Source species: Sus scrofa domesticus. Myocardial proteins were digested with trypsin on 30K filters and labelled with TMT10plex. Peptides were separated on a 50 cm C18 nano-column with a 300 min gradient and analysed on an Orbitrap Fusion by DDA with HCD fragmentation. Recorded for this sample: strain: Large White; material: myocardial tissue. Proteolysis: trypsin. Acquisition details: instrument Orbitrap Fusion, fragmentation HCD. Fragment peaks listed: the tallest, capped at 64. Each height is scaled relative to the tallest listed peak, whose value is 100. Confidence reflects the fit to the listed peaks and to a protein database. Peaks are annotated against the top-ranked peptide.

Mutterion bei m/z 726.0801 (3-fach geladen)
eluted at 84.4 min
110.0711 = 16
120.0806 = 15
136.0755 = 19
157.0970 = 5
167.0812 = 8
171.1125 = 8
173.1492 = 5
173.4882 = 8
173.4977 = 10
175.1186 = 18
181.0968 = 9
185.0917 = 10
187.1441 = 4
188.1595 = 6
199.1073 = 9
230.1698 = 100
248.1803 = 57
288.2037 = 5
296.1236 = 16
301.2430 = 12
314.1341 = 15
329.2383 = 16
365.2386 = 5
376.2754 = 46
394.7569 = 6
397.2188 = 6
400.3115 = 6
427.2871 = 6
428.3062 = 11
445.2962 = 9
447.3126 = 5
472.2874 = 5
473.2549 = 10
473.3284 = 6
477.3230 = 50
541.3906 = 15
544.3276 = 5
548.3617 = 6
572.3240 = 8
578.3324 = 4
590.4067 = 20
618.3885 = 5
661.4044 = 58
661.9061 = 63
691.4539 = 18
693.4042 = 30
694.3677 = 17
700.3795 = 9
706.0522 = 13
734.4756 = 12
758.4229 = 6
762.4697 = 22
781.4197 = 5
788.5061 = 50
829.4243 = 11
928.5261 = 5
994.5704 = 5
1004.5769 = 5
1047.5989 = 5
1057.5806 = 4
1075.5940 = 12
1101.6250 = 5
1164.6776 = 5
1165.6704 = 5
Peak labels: 376.28 y(1); 477.32 y(2); 590.41 y(3); 691.45 y(4); 788.51 y(5); 394.76 y(5)++; 1004.58 y(7); 1101.63 y(8); 762.47 b(5); 1075.59 b(8); 1057.58 b(8)-H2O; 734.48 a(5); 1047.60 a(8); 296.12 int. PSE-H2O; 314.13 int. PSE; 120.08 Imm-F; 230.17 cleaved tag
Plausible peptides: {"FGLSK(+229.16)PSEPSEPTITK(+229.16)": 0.99}
Theoretical neutral mass: 2175.2193 Da; Precursor mass error: -0.4 ppm; Intensity explained: 41%; Backbone bonds with an ion: 8 of 15; Measured neutral mass: 2175.218 Da; Order taken from the database: F1-K5, P6-E8, S10-E11